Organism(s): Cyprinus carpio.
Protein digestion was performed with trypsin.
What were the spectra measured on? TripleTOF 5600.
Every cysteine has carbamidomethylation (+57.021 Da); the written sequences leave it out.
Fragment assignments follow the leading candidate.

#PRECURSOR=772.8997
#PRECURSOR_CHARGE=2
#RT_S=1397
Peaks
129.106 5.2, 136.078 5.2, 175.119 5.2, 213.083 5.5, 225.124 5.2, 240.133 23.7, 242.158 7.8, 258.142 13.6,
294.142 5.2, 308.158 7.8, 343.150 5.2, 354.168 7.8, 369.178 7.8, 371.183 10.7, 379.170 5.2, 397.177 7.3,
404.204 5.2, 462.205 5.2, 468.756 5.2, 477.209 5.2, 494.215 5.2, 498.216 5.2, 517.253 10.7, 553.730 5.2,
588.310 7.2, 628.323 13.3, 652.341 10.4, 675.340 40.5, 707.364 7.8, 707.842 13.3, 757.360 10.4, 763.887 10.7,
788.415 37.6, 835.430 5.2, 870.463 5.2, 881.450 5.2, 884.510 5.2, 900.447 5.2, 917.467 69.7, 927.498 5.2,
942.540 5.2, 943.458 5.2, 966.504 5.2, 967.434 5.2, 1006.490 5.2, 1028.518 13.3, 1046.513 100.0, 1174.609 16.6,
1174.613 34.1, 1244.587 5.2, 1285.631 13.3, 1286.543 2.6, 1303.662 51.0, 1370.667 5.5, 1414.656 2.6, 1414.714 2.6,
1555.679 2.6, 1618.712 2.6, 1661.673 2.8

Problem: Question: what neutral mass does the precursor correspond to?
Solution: Evaluating 2 × (m/z − 1.00728) gives 1543.785 Da.

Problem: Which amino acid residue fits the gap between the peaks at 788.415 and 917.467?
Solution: Measured gap 129.052 versus residue mass 129.043: a match to glutamate (E).

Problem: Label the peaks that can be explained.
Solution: y(1) +R at 175.119 | y(5) at 588.310 | y(6) +S at 675.340 | y(7) +L at 788.415 | y(8) +E at 917.467 | y(9) +E at 1046.513 | y(10) +K at 1174.609 | y(11) +E at 1303.662 | b(5) at 628.323 | b(6) +E at 757.360 | b(7) +L at 870.463 | b(9) +SA at 1028.518 | b(12) +LND at 1370.667 | y(8)-NH3 at 900.447 | y(11)-H2O at 1285.631 | y(12)-NH3 at 1414.656 | y(12)-H2O++ at 707.364 | y(12)-NH3++ at 707.842 | b(2)-NH3 at 225.124 | b(3)-NH3 at 354.168 | prec-H2O++ at 763.887 | int EK-H2O at 240.133 | int EK at 258.142

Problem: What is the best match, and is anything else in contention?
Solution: LQEKEELSALNDR (confidence 0.99)

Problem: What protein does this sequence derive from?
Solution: Lamin B2 (A0A8C1PHB9), residues 63 to 75; it is shared, with other genes numbering 31.

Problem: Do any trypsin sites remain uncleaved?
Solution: The enzyme failed to cut after K4, giving a count of 1.